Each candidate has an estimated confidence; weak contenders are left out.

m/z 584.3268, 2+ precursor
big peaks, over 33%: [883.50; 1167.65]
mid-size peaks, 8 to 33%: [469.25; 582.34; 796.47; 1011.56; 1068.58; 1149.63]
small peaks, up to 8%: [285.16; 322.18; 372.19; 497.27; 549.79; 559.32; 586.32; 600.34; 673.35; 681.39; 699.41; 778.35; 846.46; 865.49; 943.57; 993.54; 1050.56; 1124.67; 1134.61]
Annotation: [(322.18, "y(2)"), (469.25, "y(3)"), (582.34, "y(4)"), (796.47, "y(5)"), (883.50, "y(6)"), (1011.56, "y(7)"), (1068.58, "y(8)"), (285.16, "b(3)"), (372.19, "b(4)"), (586.32, "b(5)"), (699.41, "b(6)"), (846.46, "b(7)"), (993.54, "b(8)"), (497.27, "b(8) 2+"), (865.49, "y(6)-H2O"), (1050.56, "y(8)-H2O"), (681.39, "b(6)-H2O"), (1167.65, "precursor")]
Candidates:
1. VGQSK(hib)IFFR (90%)
Mods: hydroxyisobutyrylation on K5; Formula: C55H86N14O14; Precursor mass error: -4.9 ppm; Bond coverage: 8 of 8; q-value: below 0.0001; Source protein: Myosin-14 (Myh14, Q6URW6); Position in protein: 784-792; Species: Mus musculus; Neutral mass: 1166.639 Da; Residues the ladder does not order: none

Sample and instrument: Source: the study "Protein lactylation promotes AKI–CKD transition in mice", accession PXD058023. Taxon: Mus musculus. Conditions of this sample: material: kidney. Digestion protease: trypsin. Analysis was carried out on timsTOF Pro. The software merged each recognised isotope cluster into one peak at charge 1.